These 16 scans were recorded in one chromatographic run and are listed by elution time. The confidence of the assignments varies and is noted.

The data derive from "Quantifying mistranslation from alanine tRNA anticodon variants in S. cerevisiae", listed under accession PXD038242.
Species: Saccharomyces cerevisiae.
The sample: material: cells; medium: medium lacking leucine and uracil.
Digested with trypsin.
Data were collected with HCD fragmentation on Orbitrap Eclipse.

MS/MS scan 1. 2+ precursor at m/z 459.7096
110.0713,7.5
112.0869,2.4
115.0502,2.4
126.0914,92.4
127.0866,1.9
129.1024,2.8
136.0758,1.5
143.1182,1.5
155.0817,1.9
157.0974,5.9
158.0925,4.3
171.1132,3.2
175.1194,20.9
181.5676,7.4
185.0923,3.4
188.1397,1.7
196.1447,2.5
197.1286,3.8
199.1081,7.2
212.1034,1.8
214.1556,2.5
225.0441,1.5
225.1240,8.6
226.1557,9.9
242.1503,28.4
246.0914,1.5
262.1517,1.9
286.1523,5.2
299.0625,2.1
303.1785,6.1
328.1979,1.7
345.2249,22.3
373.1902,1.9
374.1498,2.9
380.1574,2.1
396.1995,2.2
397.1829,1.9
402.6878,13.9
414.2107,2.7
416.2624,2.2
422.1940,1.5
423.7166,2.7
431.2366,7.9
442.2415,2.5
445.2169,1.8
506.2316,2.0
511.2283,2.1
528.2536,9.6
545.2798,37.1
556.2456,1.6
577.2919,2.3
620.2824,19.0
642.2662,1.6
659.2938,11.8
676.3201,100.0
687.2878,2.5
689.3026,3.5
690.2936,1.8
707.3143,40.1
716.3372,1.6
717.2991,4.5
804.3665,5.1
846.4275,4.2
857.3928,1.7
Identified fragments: 175.1194 (y1); 345.2249 (y2); 620.2824 (y4); 707.3143 (y5); 804.3665 (y6); 402.6878 (y6++); 115.0502 (b2); 212.1034 (b3); 158.0925 (y1-NH3); 328.1979 (y2-NH3); 442.2415 (y3-H2O); 689.3026 (y5-H2O); 690.2936 (y5-NH3); 422.1940 (y7-H2O++); 112.0869 (imm. R-NH3); 126.0914 (imm. K(ac)-NH3); 143.1182 (imm. K(ac))
ID: GGPSC(+57.02)DK(+42.01)R
Match confidence: 85%
Runners-up: another sequence or form 15%
Protein: Ceramide synthase subunit LIP1 (LIP1, Q03579)

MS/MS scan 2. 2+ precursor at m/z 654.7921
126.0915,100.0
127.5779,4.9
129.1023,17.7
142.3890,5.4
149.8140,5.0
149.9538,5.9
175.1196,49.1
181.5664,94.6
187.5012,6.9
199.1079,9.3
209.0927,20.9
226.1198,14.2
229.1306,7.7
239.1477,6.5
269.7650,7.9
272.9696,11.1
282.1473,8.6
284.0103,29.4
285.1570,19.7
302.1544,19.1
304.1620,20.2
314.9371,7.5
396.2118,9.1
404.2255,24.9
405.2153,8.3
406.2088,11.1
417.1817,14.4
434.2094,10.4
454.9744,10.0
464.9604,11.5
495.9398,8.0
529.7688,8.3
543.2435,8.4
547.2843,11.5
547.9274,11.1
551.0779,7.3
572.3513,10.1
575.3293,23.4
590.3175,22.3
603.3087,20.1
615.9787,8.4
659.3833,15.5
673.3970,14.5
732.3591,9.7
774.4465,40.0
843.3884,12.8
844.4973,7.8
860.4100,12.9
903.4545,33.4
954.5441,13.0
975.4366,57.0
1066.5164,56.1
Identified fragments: -
ID: unidentified

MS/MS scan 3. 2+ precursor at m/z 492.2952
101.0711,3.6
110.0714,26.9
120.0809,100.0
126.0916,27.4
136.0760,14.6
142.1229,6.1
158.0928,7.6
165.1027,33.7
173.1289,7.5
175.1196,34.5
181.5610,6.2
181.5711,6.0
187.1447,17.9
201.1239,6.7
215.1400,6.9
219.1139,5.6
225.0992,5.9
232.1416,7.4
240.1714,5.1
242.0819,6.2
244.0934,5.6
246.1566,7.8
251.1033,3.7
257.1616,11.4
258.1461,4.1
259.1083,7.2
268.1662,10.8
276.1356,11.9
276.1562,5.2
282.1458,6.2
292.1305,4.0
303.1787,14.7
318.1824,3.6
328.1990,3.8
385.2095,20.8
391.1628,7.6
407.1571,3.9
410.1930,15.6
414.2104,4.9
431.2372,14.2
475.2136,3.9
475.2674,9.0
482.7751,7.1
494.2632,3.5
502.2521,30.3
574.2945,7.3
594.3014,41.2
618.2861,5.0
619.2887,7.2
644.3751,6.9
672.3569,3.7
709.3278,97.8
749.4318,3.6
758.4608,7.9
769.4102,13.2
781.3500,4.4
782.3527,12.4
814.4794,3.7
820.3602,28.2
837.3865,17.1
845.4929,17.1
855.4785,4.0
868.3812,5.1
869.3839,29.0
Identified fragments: -
ID: no reliable match
Seems to contain ions of: FQDYQAGR, charge 2, m/z 492.73; its peaks: 175.1196 (y1); 232.1416 (y2); 276.1356 (b2); 303.1787 (y3); 391.1628 (b3); 431.2372 (y4); 594.3014 (y5); 709.3278 (y6); 837.3865 (y7)

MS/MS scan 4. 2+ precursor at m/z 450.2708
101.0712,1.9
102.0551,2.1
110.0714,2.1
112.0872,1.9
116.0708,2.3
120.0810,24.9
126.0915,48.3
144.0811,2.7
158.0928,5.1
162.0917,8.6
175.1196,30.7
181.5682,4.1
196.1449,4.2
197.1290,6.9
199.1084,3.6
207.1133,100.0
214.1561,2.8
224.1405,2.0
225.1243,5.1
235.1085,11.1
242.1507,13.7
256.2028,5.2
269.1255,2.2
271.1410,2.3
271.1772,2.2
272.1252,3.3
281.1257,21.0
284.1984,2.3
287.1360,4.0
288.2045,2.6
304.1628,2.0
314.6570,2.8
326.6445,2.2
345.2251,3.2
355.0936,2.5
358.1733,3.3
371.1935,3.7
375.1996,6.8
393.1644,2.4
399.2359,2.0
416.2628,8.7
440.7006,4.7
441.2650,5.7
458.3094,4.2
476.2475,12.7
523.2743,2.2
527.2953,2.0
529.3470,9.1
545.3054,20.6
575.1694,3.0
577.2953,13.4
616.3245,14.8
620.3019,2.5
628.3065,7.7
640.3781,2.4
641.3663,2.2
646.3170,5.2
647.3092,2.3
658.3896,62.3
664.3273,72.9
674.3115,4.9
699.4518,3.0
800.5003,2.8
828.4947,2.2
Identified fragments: 175.1196 (y1); 345.2251 (y2); 458.3094 (y3); 529.3470 (y4); 658.3896 (y5); 242.1507 (b2); 371.1935 (b3); 158.0928 (y1-NH3); 640.3781 (y5-H2O); 641.3663 (y5-NH3); 224.1405 (b2-H2O); 225.1243 (b2-NH3); 101.0712 (a1); 214.1561 (a2); 441.2650 (prec-H2O++); 102.0551 (imm. E); 112.0872 (imm. R-NH3); 126.0915 (imm. K(ac)-NH3)
ID: QLEALK(+42.01)R
Match confidence: 85%
Runners-up: another sequence or form 15%
Protein: Cytidine deaminase (CDD1, Q06549)

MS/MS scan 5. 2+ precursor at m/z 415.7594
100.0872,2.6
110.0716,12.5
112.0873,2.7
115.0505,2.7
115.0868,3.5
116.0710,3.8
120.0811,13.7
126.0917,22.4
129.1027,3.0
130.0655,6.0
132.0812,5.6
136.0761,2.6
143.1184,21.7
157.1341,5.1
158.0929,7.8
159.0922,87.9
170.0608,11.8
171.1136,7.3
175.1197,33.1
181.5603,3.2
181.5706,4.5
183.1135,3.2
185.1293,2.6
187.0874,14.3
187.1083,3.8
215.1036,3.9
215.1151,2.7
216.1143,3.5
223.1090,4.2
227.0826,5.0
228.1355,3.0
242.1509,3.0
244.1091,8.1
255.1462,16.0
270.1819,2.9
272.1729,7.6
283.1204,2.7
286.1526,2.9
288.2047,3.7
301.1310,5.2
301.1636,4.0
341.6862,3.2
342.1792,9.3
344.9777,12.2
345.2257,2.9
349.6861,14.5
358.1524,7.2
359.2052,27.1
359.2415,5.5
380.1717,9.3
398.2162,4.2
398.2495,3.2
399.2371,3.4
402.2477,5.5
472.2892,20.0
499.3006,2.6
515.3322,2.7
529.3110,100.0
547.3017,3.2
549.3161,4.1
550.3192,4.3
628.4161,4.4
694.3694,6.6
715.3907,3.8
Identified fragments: -
ID: unknown
Seems to contain ions of: GGWGISPR, charge 2, m/z 415.22; its peaks: 115.0505 (b2); 175.1197 (y1); 272.1729 (y2); 301.1310 (b3); 358.1524 (b4); 359.2052 (y3); 472.2892 (y4); 529.3110 (y5); 715.3907 (y6)

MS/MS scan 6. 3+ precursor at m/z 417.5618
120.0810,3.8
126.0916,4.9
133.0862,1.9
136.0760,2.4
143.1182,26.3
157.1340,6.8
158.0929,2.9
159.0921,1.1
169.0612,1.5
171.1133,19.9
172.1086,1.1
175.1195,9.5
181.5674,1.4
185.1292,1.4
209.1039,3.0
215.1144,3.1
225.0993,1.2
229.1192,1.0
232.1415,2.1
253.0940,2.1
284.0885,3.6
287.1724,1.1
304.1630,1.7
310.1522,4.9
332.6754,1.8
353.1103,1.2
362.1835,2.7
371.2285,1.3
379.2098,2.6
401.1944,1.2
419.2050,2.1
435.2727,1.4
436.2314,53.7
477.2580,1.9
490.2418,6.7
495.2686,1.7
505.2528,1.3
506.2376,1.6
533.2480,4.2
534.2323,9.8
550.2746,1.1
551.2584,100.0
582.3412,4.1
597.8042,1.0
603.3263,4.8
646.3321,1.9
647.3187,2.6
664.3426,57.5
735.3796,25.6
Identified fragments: 175.1195 (y1); 304.1630 (y2); 490.2418 (y3); 603.3263 (y4); 209.1039 (b2); 310.1522 (b3); 158.0929 (y1-NH3); 126.0916 (imm. K(ac)-NH3); 143.1182 (imm. K(ac)); 159.0921 (imm. W)
ID: AHTPAK(+42.01)LWER
Match confidence: 85%
Runners-up: another sequence or form 15%
Protein: Protein MAK16 (MAK16, P10962)

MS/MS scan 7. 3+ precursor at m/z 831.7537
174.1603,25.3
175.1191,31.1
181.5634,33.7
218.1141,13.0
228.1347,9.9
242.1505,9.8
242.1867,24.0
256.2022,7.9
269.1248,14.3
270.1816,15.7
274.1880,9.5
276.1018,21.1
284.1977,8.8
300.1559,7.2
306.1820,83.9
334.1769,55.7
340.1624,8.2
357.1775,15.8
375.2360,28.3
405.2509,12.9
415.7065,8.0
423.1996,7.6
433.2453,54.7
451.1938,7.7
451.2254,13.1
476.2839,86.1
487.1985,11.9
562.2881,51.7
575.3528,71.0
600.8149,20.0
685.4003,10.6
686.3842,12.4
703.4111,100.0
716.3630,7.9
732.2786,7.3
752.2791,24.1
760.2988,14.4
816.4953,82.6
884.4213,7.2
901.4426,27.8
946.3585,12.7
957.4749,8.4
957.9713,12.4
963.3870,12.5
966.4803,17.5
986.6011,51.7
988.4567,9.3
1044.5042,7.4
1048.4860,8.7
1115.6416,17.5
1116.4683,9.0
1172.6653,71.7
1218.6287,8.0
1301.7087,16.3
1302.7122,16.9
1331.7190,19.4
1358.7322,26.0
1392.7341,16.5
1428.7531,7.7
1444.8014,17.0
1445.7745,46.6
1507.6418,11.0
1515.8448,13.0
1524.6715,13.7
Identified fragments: -
ID: no confident match

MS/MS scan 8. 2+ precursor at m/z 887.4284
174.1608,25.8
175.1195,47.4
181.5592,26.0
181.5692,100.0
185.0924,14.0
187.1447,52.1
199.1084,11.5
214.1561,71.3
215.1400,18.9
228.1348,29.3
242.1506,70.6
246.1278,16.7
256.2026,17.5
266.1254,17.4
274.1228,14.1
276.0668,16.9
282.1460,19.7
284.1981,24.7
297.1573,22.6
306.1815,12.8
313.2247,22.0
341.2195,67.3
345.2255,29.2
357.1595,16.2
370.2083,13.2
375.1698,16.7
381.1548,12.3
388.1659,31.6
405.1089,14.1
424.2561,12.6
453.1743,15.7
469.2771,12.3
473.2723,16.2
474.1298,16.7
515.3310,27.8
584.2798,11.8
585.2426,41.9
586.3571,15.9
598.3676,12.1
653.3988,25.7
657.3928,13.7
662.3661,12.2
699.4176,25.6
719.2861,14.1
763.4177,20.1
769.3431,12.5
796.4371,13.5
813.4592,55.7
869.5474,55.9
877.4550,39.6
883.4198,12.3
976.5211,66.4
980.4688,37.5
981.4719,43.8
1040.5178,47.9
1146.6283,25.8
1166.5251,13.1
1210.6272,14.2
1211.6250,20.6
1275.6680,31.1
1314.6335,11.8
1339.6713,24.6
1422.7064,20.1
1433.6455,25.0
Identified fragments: -
ID: none found

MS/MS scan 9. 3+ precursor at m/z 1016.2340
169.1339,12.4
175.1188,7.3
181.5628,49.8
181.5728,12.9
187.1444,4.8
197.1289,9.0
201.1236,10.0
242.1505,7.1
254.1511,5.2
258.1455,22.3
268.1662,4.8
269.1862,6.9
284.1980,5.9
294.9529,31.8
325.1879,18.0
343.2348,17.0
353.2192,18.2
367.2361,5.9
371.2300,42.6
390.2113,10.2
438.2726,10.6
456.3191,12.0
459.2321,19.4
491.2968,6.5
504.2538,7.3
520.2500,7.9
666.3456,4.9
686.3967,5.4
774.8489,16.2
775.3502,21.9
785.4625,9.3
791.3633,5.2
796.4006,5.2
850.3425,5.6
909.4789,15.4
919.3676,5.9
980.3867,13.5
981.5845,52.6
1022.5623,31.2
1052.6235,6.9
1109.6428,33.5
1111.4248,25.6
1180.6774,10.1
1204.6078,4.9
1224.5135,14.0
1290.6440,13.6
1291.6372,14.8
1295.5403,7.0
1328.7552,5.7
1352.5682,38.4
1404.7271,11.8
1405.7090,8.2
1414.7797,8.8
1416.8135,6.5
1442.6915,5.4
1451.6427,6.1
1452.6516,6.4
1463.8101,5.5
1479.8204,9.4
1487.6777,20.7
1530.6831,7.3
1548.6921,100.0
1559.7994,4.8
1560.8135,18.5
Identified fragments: -
ID: unidentified

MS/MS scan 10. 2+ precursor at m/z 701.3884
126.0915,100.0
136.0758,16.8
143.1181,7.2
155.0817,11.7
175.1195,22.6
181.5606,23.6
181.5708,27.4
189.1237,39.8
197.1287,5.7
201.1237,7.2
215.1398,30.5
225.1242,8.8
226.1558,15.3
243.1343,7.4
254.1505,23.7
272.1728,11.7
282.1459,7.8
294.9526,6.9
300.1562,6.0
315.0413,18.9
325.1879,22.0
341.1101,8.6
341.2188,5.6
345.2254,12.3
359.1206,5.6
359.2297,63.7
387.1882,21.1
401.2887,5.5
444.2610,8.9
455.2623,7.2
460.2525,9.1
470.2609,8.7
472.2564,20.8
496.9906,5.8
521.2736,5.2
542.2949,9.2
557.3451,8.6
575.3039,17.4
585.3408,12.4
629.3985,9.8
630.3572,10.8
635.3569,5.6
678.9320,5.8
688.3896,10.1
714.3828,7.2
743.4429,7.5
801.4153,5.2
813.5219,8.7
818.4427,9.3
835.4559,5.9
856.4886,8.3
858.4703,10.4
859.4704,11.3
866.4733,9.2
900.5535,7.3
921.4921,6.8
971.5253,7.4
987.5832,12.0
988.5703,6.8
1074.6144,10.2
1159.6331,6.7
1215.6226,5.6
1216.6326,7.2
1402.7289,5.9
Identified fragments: -
ID: none found

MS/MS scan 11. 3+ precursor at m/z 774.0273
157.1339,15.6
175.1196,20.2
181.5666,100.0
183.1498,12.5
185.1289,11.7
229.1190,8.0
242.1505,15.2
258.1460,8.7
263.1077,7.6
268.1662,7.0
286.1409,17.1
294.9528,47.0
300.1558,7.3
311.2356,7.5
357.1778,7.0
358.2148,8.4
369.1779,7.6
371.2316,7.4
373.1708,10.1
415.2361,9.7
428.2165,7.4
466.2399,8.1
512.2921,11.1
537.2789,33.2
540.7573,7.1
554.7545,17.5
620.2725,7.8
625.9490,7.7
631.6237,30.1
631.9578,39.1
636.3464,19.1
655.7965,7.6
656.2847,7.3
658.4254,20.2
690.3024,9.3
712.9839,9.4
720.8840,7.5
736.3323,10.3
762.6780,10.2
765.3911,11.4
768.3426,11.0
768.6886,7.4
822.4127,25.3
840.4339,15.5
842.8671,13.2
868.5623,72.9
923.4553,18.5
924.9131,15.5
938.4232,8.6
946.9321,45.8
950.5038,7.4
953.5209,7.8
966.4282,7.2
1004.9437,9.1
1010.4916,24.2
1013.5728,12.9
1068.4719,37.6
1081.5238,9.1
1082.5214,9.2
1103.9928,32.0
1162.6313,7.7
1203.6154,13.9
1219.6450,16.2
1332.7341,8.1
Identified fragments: -
ID: unknown

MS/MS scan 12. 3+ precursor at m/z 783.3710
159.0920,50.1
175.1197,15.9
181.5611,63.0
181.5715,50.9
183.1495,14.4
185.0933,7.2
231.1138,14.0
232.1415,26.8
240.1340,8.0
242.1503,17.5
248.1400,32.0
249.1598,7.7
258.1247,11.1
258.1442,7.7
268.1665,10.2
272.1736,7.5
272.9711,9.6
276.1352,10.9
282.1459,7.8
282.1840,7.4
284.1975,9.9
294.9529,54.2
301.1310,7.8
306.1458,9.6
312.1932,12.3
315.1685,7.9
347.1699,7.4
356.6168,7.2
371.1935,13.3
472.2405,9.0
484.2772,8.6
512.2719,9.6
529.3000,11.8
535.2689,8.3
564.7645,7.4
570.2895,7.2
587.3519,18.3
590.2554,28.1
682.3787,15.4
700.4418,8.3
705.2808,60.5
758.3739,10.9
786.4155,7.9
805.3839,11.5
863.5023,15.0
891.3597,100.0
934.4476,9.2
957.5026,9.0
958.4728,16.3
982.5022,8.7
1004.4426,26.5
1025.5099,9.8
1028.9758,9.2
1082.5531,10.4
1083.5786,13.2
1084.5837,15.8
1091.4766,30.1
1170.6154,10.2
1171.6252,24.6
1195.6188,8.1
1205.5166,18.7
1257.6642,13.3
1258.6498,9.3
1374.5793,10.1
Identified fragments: 175.1197 (y1); 232.1415 (y2); 347.1699 (y3); 590.2554 (y5); 705.2808 (y6); 891.3597 (y7); 1004.4426 (y8); 1091.4766 (y9); 1205.5166 (y10); 276.1352 (b2); 957.5026 (b8); 1374.5793 (y11-NH3); 258.1247 (b2-H2O); 570.2895 (b5-NH3); 248.1400 (a2); 242.1503 (internal AK(+42.01)); 301.1310 (internal WN); 312.1932 (internal PLT); 315.1685 (internal NSL); 371.1935 (internal EAK(+42.01)); 472.2405 (internal TEAK(+42.01)); 512.2719 (internal PLTEA); 682.3787 (internal PLTEAK(+42.01)); 159.0920 (imm. W)
ID: QFPLTEAK(+42.01)WNSLWDENDGR
Match confidence: 99%
Protein: GTPase-activating protein GYP7 (GYP7, P48365)

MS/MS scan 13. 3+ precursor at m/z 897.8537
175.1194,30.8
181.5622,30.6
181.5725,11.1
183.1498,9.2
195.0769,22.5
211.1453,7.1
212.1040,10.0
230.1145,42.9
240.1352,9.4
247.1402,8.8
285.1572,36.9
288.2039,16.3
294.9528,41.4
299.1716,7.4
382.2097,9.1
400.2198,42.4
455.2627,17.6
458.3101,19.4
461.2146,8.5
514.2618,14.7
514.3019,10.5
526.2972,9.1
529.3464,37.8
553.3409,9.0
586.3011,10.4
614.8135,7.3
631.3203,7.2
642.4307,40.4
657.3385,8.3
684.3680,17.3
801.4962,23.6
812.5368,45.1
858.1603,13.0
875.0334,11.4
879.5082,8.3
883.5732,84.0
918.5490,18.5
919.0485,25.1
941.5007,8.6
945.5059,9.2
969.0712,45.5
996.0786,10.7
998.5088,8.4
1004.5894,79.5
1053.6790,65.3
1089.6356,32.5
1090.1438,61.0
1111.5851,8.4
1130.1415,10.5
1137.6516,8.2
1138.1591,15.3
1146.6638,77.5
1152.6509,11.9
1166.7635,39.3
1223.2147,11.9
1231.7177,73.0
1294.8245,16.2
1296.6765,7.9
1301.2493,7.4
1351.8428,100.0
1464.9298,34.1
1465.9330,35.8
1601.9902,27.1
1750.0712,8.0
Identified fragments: -
ID: none found

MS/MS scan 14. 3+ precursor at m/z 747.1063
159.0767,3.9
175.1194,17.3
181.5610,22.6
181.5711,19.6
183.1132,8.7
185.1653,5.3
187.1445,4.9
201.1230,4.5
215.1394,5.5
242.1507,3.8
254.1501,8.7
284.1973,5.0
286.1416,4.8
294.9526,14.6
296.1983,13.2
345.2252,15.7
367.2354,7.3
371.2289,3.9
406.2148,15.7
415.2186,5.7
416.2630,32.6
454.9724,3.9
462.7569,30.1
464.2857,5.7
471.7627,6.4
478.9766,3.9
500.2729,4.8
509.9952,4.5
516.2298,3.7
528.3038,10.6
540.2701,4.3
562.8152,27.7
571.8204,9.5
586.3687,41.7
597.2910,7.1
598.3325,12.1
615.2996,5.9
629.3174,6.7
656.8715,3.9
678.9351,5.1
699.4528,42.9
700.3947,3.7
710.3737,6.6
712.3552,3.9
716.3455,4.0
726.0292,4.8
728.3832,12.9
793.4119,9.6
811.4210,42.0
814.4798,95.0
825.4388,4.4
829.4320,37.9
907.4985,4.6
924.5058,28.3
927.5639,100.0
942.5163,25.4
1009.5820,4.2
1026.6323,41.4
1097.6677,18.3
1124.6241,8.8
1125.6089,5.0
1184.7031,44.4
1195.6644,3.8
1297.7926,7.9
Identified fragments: -
ID: unknown

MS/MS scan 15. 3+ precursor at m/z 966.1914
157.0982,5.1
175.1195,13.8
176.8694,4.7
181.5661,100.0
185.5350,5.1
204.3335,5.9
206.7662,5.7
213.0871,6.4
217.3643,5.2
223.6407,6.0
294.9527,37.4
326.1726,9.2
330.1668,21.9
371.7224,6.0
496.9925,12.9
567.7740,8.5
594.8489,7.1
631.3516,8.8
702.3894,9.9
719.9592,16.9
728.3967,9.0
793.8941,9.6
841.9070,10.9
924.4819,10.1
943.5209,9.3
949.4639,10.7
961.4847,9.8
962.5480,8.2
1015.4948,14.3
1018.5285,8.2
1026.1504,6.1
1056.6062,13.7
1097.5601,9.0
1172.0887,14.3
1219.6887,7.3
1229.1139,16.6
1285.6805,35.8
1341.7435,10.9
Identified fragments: -
ID: not identified

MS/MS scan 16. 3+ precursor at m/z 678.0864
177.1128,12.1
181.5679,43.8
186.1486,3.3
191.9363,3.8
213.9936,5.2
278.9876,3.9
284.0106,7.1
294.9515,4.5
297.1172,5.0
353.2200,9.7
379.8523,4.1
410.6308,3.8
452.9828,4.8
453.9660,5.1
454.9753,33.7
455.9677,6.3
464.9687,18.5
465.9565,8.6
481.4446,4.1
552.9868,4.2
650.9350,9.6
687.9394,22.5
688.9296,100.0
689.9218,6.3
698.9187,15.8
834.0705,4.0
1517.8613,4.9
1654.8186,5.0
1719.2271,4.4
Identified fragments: -
ID: unknown